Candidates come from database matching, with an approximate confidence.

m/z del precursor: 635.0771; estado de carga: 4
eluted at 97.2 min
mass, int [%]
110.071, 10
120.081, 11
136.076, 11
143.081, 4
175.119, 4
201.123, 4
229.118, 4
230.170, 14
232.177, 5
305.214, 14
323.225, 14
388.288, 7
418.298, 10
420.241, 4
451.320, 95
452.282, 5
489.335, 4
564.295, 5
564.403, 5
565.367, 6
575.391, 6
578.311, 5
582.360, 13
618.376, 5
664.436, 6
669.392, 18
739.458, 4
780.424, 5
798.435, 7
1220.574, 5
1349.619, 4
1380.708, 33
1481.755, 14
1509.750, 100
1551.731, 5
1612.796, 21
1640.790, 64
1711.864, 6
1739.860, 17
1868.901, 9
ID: [TMTpro]-LAEQAERYDEMVESMK[TMTpro]
Match confidence: 0.99
Modifications: a TMTpro tag on the N-terminus and a TMTpro tag on K16 | Formula: C96[13C]14H179N23[15N]4O36S2 | Intensity explained: 78% | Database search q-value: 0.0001 | Source protein: 14-3-3 protein epsilon (Ywhae, P62259) | Residues: 13-28
Fragment annotation:
136.076  immonium Y
201.123  int. VE-CO
229.118  int. VE
305.214  cleaved tag
418.298  b1
451.320  y1
489.335  b2
582.360  y2
618.376  b3
669.392  y3
780.424  y4-H2O
798.435  y4
1380.708  b9
1481.755  a10
1509.750  b10
1612.796  a11
1640.790  b11
1711.864  a12
1739.860  b12
1868.901  b13

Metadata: This sample is of Mus musculus origin. Recorded for this sample: material: chondrocytes; extract: total protein (unenriched); fraction: 08. Proteins were cut into peptides with trypsin. For these measurements the instrument was Orbitrap Fusion Lumos.